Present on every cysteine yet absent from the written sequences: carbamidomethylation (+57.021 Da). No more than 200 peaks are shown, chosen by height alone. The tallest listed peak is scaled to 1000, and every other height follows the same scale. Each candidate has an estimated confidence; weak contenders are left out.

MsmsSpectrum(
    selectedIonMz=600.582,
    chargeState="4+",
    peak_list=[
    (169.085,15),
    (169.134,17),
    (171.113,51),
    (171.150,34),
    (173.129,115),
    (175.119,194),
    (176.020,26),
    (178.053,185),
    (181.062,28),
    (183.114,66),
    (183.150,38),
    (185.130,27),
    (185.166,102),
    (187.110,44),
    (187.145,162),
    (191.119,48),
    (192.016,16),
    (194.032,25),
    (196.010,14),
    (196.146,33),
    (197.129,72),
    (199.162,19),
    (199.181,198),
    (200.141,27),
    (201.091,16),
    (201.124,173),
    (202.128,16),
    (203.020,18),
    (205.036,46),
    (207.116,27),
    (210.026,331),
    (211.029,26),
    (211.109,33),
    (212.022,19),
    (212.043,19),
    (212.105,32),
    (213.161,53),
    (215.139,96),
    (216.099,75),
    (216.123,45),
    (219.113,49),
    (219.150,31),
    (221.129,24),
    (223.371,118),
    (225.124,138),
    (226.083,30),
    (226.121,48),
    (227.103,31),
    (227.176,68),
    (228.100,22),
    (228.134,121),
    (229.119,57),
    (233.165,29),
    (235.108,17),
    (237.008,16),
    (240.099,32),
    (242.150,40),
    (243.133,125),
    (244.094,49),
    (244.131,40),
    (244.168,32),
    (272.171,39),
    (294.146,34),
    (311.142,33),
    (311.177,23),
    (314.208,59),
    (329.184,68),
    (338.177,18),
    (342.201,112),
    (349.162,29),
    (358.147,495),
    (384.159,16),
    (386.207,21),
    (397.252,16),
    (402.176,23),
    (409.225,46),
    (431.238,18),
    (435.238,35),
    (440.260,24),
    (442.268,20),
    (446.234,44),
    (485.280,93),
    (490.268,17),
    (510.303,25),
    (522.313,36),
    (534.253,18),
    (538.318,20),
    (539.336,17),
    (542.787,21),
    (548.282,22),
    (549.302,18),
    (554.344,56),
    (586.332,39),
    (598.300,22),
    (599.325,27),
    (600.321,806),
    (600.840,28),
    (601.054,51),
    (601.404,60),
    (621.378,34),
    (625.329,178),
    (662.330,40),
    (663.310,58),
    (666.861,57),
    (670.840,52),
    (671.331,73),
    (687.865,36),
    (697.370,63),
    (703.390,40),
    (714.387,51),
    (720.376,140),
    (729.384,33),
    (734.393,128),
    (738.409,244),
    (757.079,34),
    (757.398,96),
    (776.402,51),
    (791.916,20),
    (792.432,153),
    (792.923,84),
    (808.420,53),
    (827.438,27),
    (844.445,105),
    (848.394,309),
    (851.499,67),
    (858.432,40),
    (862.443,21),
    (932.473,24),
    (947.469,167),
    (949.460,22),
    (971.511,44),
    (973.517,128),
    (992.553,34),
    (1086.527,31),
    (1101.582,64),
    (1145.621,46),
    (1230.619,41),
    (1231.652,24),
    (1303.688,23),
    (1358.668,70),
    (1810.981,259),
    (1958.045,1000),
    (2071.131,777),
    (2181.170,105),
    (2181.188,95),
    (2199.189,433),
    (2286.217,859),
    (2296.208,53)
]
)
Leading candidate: LSQLFARPINNGNLFANRPTR
Confidence: confident, 99%
Other possibilities: none
Modifications: none; Formula: C106H171N35O29; Calculated monoisotopic mass: 2398.2982 Da; Explained intensity: 38%; Backbone bonds with an ion: 10 of 20; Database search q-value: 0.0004; Source protein: GPI transamidase component GPI16 (GPI16, P38875); Position in protein: 314-334; Taxon: Saccharomyces cerevisiae; Precursor neutral mass: 2398.299 Da; Order not fixed by the main ion series: A6-R7, P8-N11, G12-L14, F15-R18, P19-T20
What each peak is: 1958.045 [y17]; 2286.217 [y20]; 2071.131 [y18]; 2199.189 [y19]; 1810.981 [y16]; 175.119 [y1]; 201.124 [b2]; 792.432 [y14 2+]; 228.134 [internal-IN]; 173.129 [a2]; 2181.170 [y19-H2O]; 844.445 [y7-NH3]; 216.099 [internal-SQ]; 329.184 [b3]; 183.114 [b2-H2O]; 697.370 [y6-NH3]; 219.113 [internal-FA]; 191.119 [internal-FA-CO]; 1145.621 [y10]; 187.110 [y3 2+]; 242.150 [internal-QL]; 200.141 [internal-IN-CO]; 311.177 [b3-H2O]; 442.268 [b4]; 431.238 [y7 2+]; 202.128 [b2 13C]

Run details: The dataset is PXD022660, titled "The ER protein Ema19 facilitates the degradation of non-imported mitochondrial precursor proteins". The study's record names Chlamydomonas reinhardtii and Saccharomyces cerevisiae. The sample: material: cell lysate; medium: full medium with 2% glucose; extract: GFP-Trap co-immunoprecipitation, on-bead tryptic digest. Digestion protease: trypsin. These spectra were measured on Q Exactive HF. Fragments with a clear isotope pattern were recalculated as singly charged ions.